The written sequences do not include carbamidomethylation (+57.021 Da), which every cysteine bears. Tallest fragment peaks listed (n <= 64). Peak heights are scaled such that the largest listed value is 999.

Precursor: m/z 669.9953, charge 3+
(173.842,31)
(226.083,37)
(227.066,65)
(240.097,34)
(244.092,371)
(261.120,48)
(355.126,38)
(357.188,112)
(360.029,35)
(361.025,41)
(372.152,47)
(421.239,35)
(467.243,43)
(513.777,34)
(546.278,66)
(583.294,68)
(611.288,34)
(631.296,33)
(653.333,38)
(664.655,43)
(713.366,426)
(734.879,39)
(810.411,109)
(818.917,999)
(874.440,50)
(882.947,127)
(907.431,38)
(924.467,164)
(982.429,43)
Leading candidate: DQQPAGGRGDGQKPQQAGGR
Probability: 90%
Other possibilities: nothing close
PTMs: none
Molecular formula: C79H130N32O30
Mass error: +0.5 ppm
Backbone bonds with an ion: 6 of 19
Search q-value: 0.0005
Protein match: La-related protein 1 (larp, Q9VAW5)
Taxon: Drosophila melanogaster
Neutral mass: 2006.964 Da
Fragment ions:
(173.842,31) <?>
(226.083,37) <b2-H2O>
(227.066,65) <b2-NH3>
(240.097,34) <?>
(244.092,371) <b2>
(261.120,48) <?>
(355.126,38) <b3-NH3>
(357.188,112) <y7^2>
(360.029,35) <?>
(361.025,41) <?>
(372.152,47) <b3>
(421.239,35) <y8^2>
(467.243,43) <?>
(513.777,34) <y10^2>
(546.278,66) <y17^3>
(583.294,68) <?>
(611.288,34) <?>
(631.296,33) <?>
(653.333,38) <?>
(664.655,43) <?>
(713.366,426) <y7>
(734.879,39) <y15^2>
(810.411,109) <y17-NH3^2>
(818.917,999) <y17^2>
(874.440,50) <y18-NH3^2>
(882.947,127) <y18^2>
(907.431,38) <?>
(924.467,164) <?>
(982.429,43) <b10>

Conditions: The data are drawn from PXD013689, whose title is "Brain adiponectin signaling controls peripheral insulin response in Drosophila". Material from Drosophila melanogaster was analysed. Conditions of this sample: material: whole larvae lysate; extract: anti-Myc immunoprecipitation. The protease used was trypsin. The instrument used was Q Exactive.